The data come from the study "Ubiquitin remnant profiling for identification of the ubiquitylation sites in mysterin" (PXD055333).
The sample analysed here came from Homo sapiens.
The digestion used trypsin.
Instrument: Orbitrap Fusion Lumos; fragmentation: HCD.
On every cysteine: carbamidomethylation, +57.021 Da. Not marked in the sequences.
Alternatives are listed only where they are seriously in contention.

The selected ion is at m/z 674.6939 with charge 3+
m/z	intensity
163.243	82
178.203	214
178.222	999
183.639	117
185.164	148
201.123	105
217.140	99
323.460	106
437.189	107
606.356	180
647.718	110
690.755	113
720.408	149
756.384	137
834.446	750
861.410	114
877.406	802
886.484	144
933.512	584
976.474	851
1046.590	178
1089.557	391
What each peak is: y6 at 606.356, y7 +N at 720.408, y8 +N at 834.446, y9 +V at 933.512, y10 +L at 1046.590, b7 at 877.406, b8 +V at 976.474, b9 +L at 1089.557
Likeliest peptide: K[GG]EYGGLDVLVNNAGIAFK
Conf.: good, 90%
Modified residues: a diglycine remnant of ubiquitin on K1
Monoisotopic mass: 2021.0582 Da
Error: +0.8 ppm
Matched intensity: 60%
Protein match: Carbonyl reductase [NADPH] 1 (CBR1, P16152)
Protein's organism: Homo sapiens
Residues the ladder does not order: K1-D7, A13-K18